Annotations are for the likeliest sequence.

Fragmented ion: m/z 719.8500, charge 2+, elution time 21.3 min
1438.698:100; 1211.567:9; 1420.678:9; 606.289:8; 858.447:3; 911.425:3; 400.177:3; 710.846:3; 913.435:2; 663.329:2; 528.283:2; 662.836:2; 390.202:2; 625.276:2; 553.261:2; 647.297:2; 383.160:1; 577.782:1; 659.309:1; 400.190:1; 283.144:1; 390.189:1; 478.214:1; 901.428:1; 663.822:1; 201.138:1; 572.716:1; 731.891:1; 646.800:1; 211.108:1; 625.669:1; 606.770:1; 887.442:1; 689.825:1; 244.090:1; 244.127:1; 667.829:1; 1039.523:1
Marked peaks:
ion	m/z
b2-NH3	211.108
b4-NH3	383.160
y6-H2O²⁺	390.189
y3	390.202
b4	400.177
b5	528.283
y4	553.261
y10²⁺	577.782
y11²⁺	606.289
b12²⁺	646.800
b12²⁺ 13C	647.297
y12²⁺	662.836
precursor-H2O²⁺	710.846
y8	911.425
y9	1039.523
y11	1211.567
precursor	1438.698
Sequence: NLGDKGGPFYNEK
Estimated probability: 0.99
Alternatives: none found
Formula: C64H95N17O21
Calculated monoisotopic mass: 1437.6888 Da
Precursor error: -2.4 ppm
Backbone bonds with an ion: 8 of 12
Protein: Cytochrome c1 (CCNA_00507, A0A0H3C704)
Position in protein: 72-84
Species: Caulobacter vibrioides
Residues the ladder does not order: G6-F9, N11-E12

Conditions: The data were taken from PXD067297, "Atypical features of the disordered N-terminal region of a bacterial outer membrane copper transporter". Sample source (organism): Caulobacter vibrioides NA1000. Sample details: strain: NA1000; medium: PYE. The protease used was trypsin. Mass spectrometer used: timsTOF Pro.